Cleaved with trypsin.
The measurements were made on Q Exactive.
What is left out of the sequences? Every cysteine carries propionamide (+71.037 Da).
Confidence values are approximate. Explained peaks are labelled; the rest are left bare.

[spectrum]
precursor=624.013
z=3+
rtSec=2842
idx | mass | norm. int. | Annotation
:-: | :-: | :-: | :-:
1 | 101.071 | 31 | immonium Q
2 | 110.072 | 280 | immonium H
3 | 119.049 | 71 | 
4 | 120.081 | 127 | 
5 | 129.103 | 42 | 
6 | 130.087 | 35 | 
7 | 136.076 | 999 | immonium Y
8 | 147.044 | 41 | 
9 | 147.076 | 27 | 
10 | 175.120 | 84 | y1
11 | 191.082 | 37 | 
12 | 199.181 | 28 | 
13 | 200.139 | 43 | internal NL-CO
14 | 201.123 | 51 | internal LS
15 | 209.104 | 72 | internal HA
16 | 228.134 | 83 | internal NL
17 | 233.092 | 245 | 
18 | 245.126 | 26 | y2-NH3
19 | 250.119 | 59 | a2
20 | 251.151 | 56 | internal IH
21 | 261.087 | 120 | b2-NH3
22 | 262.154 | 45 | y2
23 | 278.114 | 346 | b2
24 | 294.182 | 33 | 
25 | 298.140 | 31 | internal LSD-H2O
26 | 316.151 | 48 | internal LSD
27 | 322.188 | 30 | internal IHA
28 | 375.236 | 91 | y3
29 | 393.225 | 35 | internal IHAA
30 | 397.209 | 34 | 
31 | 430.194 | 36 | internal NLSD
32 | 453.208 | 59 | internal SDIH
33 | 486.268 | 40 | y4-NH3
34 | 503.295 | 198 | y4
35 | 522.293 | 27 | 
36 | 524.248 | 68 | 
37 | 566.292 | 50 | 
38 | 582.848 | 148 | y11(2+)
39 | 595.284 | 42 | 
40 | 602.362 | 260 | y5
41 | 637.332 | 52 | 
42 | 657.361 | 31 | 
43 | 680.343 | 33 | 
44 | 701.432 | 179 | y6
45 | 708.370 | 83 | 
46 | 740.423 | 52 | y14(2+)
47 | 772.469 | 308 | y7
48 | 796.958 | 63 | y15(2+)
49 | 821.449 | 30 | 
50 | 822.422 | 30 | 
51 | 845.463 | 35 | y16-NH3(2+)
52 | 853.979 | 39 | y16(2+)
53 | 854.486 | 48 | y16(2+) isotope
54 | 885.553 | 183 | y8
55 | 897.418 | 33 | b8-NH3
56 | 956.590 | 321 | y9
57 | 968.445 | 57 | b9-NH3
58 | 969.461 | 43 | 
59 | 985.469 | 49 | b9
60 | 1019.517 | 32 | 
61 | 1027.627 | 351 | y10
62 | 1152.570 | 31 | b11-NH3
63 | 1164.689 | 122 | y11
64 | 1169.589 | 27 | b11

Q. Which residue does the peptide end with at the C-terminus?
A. It is arginine (R).

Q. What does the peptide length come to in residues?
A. 17 amino acid residues.

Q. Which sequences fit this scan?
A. YNLSDIHAAIAVVQLSR [0.99]

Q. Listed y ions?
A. y1, y2, y3, y4, y5, y6, y7, y8, y9, y10, y11, y14, y15 and y16.

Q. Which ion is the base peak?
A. Peak m/z 136.076 -> immonium Y: the immonium ion of tyrosine.

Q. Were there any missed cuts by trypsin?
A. No missed sites.